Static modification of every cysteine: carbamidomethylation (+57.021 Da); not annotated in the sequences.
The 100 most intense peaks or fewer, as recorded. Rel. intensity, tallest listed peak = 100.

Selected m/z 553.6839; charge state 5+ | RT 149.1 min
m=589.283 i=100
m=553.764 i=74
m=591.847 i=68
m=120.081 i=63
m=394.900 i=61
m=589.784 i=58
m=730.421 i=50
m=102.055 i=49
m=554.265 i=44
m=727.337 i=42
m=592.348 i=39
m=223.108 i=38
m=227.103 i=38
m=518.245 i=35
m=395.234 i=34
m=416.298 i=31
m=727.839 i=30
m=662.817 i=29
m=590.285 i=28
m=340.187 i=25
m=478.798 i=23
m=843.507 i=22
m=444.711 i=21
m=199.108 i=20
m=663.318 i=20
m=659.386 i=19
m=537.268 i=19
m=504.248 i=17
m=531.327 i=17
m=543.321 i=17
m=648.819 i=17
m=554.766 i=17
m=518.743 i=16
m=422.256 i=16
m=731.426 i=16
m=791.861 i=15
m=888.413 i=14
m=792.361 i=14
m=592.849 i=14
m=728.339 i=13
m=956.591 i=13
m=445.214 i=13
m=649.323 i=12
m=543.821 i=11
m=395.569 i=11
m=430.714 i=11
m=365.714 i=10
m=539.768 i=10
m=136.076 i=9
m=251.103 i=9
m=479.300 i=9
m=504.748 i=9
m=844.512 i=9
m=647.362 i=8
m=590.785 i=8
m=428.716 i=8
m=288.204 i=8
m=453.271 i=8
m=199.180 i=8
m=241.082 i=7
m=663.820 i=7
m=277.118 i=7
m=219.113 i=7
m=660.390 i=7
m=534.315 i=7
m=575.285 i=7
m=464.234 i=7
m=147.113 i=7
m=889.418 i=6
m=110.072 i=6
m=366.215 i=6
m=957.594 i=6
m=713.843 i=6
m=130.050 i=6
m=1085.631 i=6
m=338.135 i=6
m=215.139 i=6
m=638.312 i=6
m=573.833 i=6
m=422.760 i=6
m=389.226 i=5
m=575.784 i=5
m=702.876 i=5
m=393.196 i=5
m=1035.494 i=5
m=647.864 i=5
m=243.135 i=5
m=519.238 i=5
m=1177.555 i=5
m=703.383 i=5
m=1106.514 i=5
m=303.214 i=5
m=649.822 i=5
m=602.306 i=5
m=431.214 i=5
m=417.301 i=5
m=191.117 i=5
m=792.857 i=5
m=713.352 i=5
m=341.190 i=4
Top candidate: SYMVRGGHFAAFEEPELLAQDIRK (very high)
PTMs: none | Chemical formula: C124H190N34O36S | Calculated monoisotopic mass: 2763.3803 Da | Mass error: +1.0 ppm | Matched intensity: 79% | Neutral mass: 2763.383 Da | Stretches of unproven order: S1-Y2, M3-H8
Assigned peaks:
589.283	b11++
591.847	y10++
120.081	Imm-F
394.900	y10+++
589.784	b11++ iso1
730.421	y6
102.055	Imm-E
727.337	b13++
592.348	y10++ iso1
223.108	a2
227.103	EP internal
518.245	b9++
395.234	y10+++ iso1
416.298	y3
727.839	b13++ iso1
662.817	b12++
590.285	b11++ iso2
340.187	PEL internal
478.798	y8++
843.507	y7
444.711	b8++
199.108	EP-CO internal
663.318	b12++ iso1
659.386	y5
531.327	y4
543.321	y9++
518.743	b9++ iso1
422.256	y7++
731.426	y6 iso1
791.861	b14++
888.413	b8
792.361	b14++ iso1
592.849	y10++ iso2
728.339	b13++ iso2
956.591	y8
445.214	b8++ iso1
543.821	y9++ iso1
395.569	y10+++ iso2
365.714	y6++
136.076	Imm-Y
251.103	b2
479.300	y8++ iso1
844.512	y7 iso1
647.362	y11-H2O++
590.785	b11++ iso3
453.271	PELL internal
663.820	b12++ iso2
277.118	FE internal
219.113	FA internal
660.390	y5 iso1
534.315	y9-H2O++
147.113	y1
889.418	b8 iso1
110.072	Imm-H
366.215	y6++ iso1
957.594	y8 iso1
1085.631	y9
215.139	EL-CO internal
422.760	y7++ iso1
647.864	y11-H2O++ iso1
243.135	EL internal
1177.555	b11
1106.514	b10
303.214	y2
417.301	y3 iso1
191.117	FA-CO internal
792.857	b14++ iso2
341.190	PEL internal iso1

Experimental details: Organism: Homo sapiens. Recorded for this sample: method: Q Exactive, LC-MS/MS. Fragmented using HCD.